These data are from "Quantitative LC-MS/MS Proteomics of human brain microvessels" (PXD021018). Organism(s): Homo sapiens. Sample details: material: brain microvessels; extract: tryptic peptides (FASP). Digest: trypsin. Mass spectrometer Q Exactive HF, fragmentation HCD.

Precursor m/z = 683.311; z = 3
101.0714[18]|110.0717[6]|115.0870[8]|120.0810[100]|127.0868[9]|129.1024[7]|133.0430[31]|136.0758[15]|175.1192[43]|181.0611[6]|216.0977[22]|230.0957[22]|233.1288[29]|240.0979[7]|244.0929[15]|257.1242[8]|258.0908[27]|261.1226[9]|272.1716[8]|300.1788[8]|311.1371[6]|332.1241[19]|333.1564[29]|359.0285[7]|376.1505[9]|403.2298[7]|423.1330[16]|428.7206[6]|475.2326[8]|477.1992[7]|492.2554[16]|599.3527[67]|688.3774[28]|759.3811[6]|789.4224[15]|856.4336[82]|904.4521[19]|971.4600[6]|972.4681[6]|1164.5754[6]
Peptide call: SQQQADGSFQDPC[Carbamidomethyl]PVLDR, probability 0.90
Molecular formula: C84H130N26O32S | Calculated mass: 2046.9065 Da | Order not fixed by the main ion series: S1-Q2, Q3-Q10, P14-V15, L16-D17
Peak identities:
101.0714[18] immonium Q|110.0717[6] unassigned|115.0870[8] unassigned|120.0810[100] immonium F|127.0868[9] unassigned|129.1024[7] unassigned|133.0430[31] immonium C(cam)|136.0758[15] unassigned|175.1192[43] y1+|181.0611[6] unassigned|216.0977[22] b2+|230.0957[22] internal PC[Carbamidomethyl]-CO|233.1288[29] unassigned|240.0979[7] unassigned|244.0929[15] internal QD|257.1242[8] internal QQ|258.0908[27] internal PC[Carbamidomethyl]|261.1226[9] unassigned|272.1716[8] unassigned|300.1788[8] y5++|311.1371[6] unassigned|332.1241[19] unassigned|333.1564[29] unassigned|359.0285[7] unassigned|376.1505[9] unassigned|403.2298[7] y3+|423.1330[16] unassigned|428.7206[6] y7++|475.2326[8] unassigned|477.1992[7] unassigned|492.2554[16] unassigned|599.3527[67] y5+|688.3774[28] unassigned|759.3811[6] y6+|789.4224[15] unassigned|856.4336[82] y7+|904.4521[19] unassigned|971.4600[6] y8+|972.4681[6] y8+ 13C|1164.5754[6] unassigned